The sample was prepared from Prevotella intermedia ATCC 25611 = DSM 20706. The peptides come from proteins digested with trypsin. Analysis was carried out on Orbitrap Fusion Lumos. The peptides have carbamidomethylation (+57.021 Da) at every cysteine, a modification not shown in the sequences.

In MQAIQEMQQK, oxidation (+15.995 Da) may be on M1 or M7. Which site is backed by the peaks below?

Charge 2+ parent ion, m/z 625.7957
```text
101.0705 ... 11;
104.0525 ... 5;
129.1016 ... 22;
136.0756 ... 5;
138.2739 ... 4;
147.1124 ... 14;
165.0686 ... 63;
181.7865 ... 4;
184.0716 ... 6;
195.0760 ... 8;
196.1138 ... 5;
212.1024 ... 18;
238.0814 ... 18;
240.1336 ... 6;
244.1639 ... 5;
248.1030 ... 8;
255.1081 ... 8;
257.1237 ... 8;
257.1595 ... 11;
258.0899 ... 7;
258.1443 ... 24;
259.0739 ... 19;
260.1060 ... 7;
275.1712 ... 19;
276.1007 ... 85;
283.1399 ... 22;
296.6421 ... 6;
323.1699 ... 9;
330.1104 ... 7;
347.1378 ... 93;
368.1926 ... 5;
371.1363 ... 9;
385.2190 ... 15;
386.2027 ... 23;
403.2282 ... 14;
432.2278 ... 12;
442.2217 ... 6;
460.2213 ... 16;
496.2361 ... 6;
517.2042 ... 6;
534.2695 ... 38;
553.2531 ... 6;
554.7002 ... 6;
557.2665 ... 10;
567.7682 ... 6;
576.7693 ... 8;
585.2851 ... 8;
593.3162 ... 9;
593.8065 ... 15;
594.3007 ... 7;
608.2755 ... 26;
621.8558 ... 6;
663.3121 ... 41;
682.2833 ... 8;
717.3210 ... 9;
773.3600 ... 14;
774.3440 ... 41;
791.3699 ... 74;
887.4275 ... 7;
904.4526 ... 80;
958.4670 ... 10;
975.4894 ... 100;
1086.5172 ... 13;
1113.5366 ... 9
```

It is on M1, making the peptide M(ox)QAIQEMQQK. Evidence: b2 at 276.1007, b3 at 347.1378 and y8 at 975.4894. Fits M1. Does not fit M7.

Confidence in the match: near certain
Fragment annotation:
975.49	y8
347.14	b3
276.10	b2
904.45	y7
791.37	y6
774.34	y6-NH3
663.31	y5
534.27	y4
258.14	y2-NH3
386.20	y3-NH3
129.10	y1-H2O
283.14	b3-CH4SO
259.07	b2-NH3
275.17	y2
212.10	b2-CH4SO
460.22	b4
385.22	y3-H2O
403.23	y3
773.36	y6-H2O
147.11	y1
1086.52	y9-NH3
432.23	a4
101.07	Q immonium
257.16	y2-H2O
958.47	y8-NH3
717.32	b6
257.12	internal QQ
248.10	a2
887.43	y7-NH3
260.11	internal MQ
258.09	b2-H2O
330.11	b3-NH3
517.20	internal QEMQ
104.05	M immonium